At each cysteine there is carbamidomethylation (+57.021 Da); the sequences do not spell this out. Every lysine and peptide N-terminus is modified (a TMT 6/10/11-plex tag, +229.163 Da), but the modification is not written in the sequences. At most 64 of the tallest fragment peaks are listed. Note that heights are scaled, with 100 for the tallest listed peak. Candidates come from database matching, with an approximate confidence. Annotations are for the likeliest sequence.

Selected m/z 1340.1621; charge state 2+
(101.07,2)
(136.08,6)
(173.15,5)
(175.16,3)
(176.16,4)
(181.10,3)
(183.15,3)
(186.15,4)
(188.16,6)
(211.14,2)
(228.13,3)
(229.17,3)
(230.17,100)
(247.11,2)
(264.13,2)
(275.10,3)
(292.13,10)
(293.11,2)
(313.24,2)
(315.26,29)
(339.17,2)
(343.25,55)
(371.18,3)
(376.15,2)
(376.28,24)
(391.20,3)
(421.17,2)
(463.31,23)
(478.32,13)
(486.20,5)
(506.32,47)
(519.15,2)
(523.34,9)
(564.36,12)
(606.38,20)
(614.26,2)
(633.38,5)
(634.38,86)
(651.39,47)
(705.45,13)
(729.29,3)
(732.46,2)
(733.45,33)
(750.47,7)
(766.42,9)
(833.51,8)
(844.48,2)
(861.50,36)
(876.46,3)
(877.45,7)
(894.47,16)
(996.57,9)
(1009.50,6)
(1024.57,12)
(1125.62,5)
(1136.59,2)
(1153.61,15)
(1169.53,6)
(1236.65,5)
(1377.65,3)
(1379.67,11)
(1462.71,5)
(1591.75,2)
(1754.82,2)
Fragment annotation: {"y1 +K": 376.28, "y2 +S": 463.31, "y3 +T": 564.36, "y4 +S": 651.39, "y5 +D": 766.42, "y6 +Q": 894.47, "y7 +D": 1009.50, "y8 +C": 1169.53, "y10 +PL": 1379.67, "b1 +L": 343.25, "b2 +Y": 506.32, "b3 +Q": 634.38, "b4 +V": 733.45, "b5 +Q": 861.50, "b6 +Y": 1024.57, "b7 +E": 1153.61, "y4-H2O": 633.38, "y6-H2O": 876.46, "y6-NH3": 877.45, "y11-CH4SO": 1462.71, "y12-CH4SO": 1591.75, "y13-CH4SO": 1754.82, "b5-NH3": 844.48, "b7-NH3": 1136.59, "b8-CH4SO": 1236.65, "a1": 315.26, "a2": 478.32, "a3": 606.38, "a4": 705.45, "a5": 833.51, "a6": 996.57, "a7": 1125.62, "int. PL-CO": 183.15, "int. PL": 211.14, "int. QV": 228.13, "int. YQ-CO": 264.13, "int. YE-H2O": 275.10, "int. YQ": 292.13, "int. YE": 293.11, "int. PLC": 371.18, "int. YQV": 391.20, "int. QYE": 421.17, "int. PLCD": 486.20, "int. CDQD": 519.15, "int. PLCDQ": 614.26, "int. PLCDQD": 729.29, "immonium Q": 101.07, "immonium Y": 136.08, "tag ion": 230.17}
What it could be:
#1 LYQVQYEM(+15.99)PLCDQDSTSK (near certain, 99%)
Molecular formula: C110[13C]8H185N25[15N]2O39S2; Calculated mass: 2678.2974 Da; Bond coverage: 16 of 17; Observed mass: 2678.310 Da

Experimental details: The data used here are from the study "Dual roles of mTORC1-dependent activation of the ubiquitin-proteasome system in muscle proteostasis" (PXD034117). Organism(s): Mus musculus. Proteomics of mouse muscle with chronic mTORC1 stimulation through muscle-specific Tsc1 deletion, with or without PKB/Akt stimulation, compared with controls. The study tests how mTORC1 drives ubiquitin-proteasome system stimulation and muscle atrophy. Sample conditions: material: skeletal muscle. Proteolytic enzyme: trypsin. Instrument used: Q Exactive HF.